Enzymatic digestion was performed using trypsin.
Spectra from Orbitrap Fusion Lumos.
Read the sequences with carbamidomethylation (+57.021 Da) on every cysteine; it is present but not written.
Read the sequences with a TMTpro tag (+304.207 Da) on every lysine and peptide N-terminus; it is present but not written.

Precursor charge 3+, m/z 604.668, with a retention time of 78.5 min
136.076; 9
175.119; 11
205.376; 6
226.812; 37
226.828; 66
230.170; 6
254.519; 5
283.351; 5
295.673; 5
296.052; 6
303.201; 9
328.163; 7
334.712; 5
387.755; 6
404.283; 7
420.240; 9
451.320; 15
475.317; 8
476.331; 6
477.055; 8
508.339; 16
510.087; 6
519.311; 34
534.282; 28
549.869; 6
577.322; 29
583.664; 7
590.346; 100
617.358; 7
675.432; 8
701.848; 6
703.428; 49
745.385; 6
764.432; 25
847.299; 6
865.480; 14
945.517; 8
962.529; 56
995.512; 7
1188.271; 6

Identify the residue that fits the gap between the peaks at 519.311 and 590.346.
It works out to 71.035, which fits alanine (A) (residue mass 71.037).

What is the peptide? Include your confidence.
VDAIM(+15.99)PTFIETVR [99%]

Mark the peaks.
175.119 is y1, 404.283 is b1, 519.311 is b2, 590.346 is b3, 617.358 is y5, 675.432 is a4, 703.428 is b4, 764.432 is y6, 865.480 is y7, 945.517 is y8-NH3, 962.529 is y8

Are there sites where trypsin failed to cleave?
The peptide contains none.

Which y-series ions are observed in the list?
y1, y5, y6, y7 and y8.

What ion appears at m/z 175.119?
What appears at m/z 175.119 is y1, namely the last residue (R), charge 1+.

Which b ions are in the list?
b1, b2, b3 and b4.